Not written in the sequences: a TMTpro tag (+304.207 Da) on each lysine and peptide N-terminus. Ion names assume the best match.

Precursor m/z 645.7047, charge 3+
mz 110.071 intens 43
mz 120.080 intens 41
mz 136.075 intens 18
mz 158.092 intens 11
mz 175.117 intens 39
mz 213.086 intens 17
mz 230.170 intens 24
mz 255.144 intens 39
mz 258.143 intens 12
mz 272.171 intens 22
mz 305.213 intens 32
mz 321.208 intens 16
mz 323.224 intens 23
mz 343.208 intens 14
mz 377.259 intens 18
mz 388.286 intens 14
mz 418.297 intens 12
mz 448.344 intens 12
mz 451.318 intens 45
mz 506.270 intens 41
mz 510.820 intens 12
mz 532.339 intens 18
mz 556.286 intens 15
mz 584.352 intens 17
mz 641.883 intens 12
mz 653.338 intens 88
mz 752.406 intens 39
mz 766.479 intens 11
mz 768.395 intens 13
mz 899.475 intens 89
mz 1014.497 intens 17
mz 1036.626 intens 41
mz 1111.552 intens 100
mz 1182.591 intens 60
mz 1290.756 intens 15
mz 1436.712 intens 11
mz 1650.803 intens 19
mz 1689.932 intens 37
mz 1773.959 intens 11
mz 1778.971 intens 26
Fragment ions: no assignments
Peptide: not identified

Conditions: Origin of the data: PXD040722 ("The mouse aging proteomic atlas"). organism=Mus musculus. Conditions of this sample: strain: C57BL/6J; genotype: wild type; mixed in run: ages 6, 15, 24 and 30 months. Cleaved with trypsin. The experiment used Orbitrap Fusion Lumos as its mass spectrometer.